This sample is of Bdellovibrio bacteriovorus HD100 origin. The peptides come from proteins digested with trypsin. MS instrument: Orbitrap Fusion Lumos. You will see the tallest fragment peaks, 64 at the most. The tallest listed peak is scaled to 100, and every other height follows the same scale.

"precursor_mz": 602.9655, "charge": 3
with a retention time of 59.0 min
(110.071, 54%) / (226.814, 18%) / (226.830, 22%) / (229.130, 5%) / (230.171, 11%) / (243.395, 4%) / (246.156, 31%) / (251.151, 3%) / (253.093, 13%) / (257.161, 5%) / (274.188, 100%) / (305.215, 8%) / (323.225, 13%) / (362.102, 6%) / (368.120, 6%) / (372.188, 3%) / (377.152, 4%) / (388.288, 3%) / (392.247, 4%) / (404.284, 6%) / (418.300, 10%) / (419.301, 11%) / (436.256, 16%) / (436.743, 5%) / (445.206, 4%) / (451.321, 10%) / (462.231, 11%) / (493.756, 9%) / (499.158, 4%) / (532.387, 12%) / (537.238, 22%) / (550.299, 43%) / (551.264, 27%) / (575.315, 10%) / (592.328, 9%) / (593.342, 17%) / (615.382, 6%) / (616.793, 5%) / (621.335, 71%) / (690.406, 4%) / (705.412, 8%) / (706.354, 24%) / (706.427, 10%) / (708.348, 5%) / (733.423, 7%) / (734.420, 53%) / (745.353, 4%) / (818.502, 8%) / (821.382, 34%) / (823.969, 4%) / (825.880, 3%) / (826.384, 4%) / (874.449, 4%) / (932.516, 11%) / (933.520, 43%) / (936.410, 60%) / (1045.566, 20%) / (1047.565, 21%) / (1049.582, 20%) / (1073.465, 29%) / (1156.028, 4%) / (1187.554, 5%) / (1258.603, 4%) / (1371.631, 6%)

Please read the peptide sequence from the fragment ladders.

Taking the precursor at m/z 602.9655 with its charge of 3+, we get a neutral mass of 1805.875 Da.

We read the y series from the C-terminus, starting from water plus a proton (19.018):
y2 246.156: +227.138 = maybe A + R, or L/I + N, or Q + V; order not shown
y4 462.231: +216.075 = maybe C + L/I, or D + T, or E + S; order not shown
y5 575.315: +113.084 = L/I
y6 706.354: +131.039 = M
y7 821.382: +115.028 = D
y8 936.410: +115.028 = D
y9 1073.465: +137.055 = H
y? 1371.631: +298.166 = a gap (residues unknown)
From: last y ion; to: whole peptide (MH+); difference: 435.25 = M with the terminal +304.21

b ions, from the N-terminus, starting at a proton (1.007):
b1 436.256: +435.249 = M with the terminal +304.21
b2 550.299: +114.043 = N
b3 621.335: +71.036 = A
b4 734.420: +113.085 = L/I

These singly charged ions give only part of the sequence: (tmtpro)-MNALHDDML(216.075 Da)(227.138 Da). L is written for L/I.

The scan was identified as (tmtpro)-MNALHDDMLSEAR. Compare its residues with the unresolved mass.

216.075 = SE (calculated 216.075)
227.138 = AR (calculated 227.138)
Total: 1805.872 Da calculated, 1805.875 Da from the precursor.

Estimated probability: 99%
Annotated peaks:
y(2) 246.16
y(4) 462.23
y(5) 575.32
y(6) 706.35
y(7) 821.38
y(8) 936.41
y(9) 1073.47
y(9) 2+ 537.24
y(12) 1371.63
b(1) 436.26
b(2) 550.30
b(3) 621.34
b(4) 734.42
b(6) 2+ 493.76
b(7) 2+ 551.26
b(8) 2+ 616.79
y(2)-NH3 229.13
y(4)-NH3 445.21
a(3) 593.34
a(4) 706.43
internal-LH 251.15
internal-HD 253.09
internal-DDM 362.10
internal-HDD 368.12
internal-HDDM 499.16
Imm-H 110.07
intact tag 305.22
Likely also present: (tmtpro)-SAELLDVR/2 at m/z 603.86, with y(2) 274.19, b(3) 592.33, y(5) 615.38, b(4) 705.41, b(6) 933.52